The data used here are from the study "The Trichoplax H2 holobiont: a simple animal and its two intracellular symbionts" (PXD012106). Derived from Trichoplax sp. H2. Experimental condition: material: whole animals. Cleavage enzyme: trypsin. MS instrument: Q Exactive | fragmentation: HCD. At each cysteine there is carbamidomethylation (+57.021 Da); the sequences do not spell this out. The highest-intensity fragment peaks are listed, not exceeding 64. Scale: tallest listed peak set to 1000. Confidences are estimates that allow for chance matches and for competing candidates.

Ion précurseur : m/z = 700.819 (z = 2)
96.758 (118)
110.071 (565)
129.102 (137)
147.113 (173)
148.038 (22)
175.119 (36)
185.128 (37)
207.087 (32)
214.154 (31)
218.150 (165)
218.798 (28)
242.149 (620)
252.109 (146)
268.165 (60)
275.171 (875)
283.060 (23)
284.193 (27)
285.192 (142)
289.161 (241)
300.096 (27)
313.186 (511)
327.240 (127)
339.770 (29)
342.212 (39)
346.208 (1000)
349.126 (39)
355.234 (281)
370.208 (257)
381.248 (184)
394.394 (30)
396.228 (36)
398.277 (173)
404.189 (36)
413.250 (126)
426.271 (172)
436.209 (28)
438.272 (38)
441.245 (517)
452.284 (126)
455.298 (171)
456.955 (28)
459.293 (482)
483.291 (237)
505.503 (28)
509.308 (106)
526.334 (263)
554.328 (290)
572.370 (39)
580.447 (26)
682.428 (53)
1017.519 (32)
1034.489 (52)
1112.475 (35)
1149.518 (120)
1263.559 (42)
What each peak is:
y1 175.119
y2 289.161
y3 404.189
y8 1034.489
y9 1149.518
y10 1263.559
b2 252.109
b9 1112.475
b3-H2O 349.126
immonium H 110.071
Putative IDs:
1. HNDQNLQFDNR (prob. 0.90)
Modified residues: none | Theoretical neutral mass: 1399.6229 Da | Bond coverage: 6 of 10 | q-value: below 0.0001 | From protein: Uncharacterized protein (TRIADDRAFT_62006, B3SCK6) | Protein positions: 102-112 | Precursor neutral mass: 1399.623 Da | Residues whose order the peaks leave open: Q4-F8